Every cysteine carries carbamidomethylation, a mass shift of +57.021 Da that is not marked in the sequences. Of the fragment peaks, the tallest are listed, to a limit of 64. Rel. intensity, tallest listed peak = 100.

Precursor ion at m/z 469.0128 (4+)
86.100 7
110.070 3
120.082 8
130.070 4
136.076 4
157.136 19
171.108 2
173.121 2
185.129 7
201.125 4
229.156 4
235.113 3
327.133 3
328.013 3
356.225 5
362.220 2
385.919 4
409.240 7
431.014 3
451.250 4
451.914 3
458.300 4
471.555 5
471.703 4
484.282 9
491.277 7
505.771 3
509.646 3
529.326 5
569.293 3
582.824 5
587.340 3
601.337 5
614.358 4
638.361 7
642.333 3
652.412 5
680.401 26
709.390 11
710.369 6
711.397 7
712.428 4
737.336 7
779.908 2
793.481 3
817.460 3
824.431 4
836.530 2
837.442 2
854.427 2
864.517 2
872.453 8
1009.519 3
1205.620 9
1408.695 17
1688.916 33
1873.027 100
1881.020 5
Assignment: AIIRVDPVHYAIYSQK
Chance of being right: 99%
PTMs: none | Precursor error: -2.0 ppm | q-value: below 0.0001 | Neutral mass: 1872.022 Da
Peak labels:
86.100 7 none
110.070 3 imm(H)
120.082 8 none
130.070 4 none
136.076 4 imm(Y)
157.136 19 a2
171.108 2 none
173.121 2 none
185.129 7 b2
201.125 4 none
229.156 4 none
235.113 3 none
327.133 3 none
328.013 3 none
356.225 5 none
362.220 2 none
385.919 4 none
409.240 7 none
431.014 3 none
451.250 4 none
451.914 3 none
458.300 4 none
471.555 5 none
471.703 4 none
484.282 9 none
491.277 7 none
505.771 3 none
509.646 3 none
529.326 5 none
569.293 3 none
582.824 5 none
587.340 3 none
601.337 5 y15^3
614.358 4 none
638.361 7 none
642.333 3 none
652.412 5 none
680.401 26 none
709.390 11 y6
710.369 6 y12^2
711.397 7 none
712.428 4 none
737.336 7 none
779.908 2 y13-17^2
793.481 3 none
817.460 3 none
824.431 4 none
836.530 2 none
837.442 2 none
854.427 2 none
864.517 2 none
872.453 8 y7
1009.519 3 y8
1205.620 9 none
1408.695 17 none
1688.916 33 y14
1873.027 100 precursor
1881.020 5 none

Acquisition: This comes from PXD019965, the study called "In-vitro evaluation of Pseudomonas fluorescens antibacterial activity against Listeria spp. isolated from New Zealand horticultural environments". Species: Pseudomonas fluorescens. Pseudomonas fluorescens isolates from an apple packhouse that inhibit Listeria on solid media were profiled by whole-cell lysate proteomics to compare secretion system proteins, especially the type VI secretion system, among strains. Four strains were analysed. Enzyme used for proteolysis: trypsin. Data were collected on TripleTOF 6600.